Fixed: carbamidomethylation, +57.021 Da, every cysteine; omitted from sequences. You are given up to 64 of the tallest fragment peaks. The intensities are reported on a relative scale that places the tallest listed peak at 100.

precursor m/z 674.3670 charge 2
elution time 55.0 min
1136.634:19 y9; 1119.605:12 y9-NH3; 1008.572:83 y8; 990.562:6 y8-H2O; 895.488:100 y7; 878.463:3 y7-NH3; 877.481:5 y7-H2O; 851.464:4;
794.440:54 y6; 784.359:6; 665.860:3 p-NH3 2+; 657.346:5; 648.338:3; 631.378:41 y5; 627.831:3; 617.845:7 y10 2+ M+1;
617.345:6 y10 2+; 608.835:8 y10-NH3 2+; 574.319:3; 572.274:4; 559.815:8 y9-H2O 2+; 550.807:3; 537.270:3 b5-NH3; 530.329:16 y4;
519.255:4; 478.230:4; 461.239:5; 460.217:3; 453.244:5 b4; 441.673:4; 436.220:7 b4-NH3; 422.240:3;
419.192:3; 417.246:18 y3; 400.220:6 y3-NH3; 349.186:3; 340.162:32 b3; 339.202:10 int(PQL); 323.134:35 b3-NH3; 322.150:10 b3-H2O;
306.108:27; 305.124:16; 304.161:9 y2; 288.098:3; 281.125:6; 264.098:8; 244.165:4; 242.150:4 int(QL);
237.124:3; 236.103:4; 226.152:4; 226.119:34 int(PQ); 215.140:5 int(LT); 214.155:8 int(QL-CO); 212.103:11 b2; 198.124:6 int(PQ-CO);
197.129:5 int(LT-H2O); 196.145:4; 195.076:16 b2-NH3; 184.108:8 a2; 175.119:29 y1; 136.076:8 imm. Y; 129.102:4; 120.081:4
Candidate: NPQLTYTILER (prob. 0.99)
Calculated monoisotopic mass: 1346.7194 Da
Intensity explained: 81%
Backbone bonds with an ion: 10 of 10
Observed mass: 1346.719 Da
Residues the ladder does not order: none

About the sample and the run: Sample origin: Mycobacterium tuberculosis TBR27. The sample was digested using trypsin. Analysis was carried out on Q Exactive.